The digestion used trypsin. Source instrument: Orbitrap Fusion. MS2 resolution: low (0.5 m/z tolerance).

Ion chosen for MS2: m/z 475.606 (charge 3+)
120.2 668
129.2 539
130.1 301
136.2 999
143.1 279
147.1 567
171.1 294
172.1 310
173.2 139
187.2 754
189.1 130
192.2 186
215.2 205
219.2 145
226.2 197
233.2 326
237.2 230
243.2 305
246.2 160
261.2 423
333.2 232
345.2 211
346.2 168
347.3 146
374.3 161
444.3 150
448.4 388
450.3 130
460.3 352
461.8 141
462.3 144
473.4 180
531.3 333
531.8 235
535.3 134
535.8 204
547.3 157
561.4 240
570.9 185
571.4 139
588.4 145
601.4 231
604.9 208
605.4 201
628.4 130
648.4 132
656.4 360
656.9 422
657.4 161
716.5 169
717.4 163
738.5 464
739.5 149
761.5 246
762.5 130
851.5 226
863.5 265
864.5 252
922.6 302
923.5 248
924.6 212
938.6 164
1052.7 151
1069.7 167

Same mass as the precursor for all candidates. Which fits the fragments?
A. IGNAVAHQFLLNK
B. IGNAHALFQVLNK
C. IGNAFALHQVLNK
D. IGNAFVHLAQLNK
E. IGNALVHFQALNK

The answer is C. For the b and y ions, the match counts are 12 for A, 12 for B, 16 for C, 14 for D and 9 for E.

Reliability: high, 99%
Fragment matches: 120.2 imm F; 129.2 y1-H2O; 143.1 a2; 147.1 y1; 171.1 b2; 237.2 y4(2+); 243.2 y2-H2O; 261.2 y2; 374.3 y3; 461.8 y8(2+); 473.4 y4; 535.3 y9(2+); 570.9 y10(2+); 601.4 y5; 656.4 y12(2+); 738.5 y6; 739.5 y6 M+1; 851.5 y7; 922.6 y8; 1052.7 y9-NH3; 1069.7 y9